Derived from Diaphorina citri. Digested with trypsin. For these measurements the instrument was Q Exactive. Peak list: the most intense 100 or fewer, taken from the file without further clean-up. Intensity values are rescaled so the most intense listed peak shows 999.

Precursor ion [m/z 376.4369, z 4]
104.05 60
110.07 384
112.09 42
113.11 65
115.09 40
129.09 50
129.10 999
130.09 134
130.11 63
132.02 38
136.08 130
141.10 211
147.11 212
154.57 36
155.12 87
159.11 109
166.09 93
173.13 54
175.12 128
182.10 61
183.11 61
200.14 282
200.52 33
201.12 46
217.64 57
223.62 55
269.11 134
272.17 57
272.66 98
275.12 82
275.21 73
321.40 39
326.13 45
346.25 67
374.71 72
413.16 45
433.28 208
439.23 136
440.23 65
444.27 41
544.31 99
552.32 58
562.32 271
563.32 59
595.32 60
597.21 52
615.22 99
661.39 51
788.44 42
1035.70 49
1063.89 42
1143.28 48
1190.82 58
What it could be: {"NIMHGSDSVESAKK": "99%"}
Modified residues: none; Monoisotopic mass: 1501.7195 Da; Cleavages seen: 7 of 13; Neutral mass: 1501.718 Da
Interpreted peaks: 147.11 y1; 275.21 y2; 346.25 y3; 433.28 y4; 562.32 y5; 661.39 y6; 374.71 y7^2; 129.10 y1-H2O; 130.09 y1-NH3; 544.31 y5-H2O; 272.66 y5-H2O^2; 413.16 b8-NH3^2; 200.14 a2; 104.05 imm M; 110.07 imm H; 130.11 y1-H2O+i; 563.32 y5+i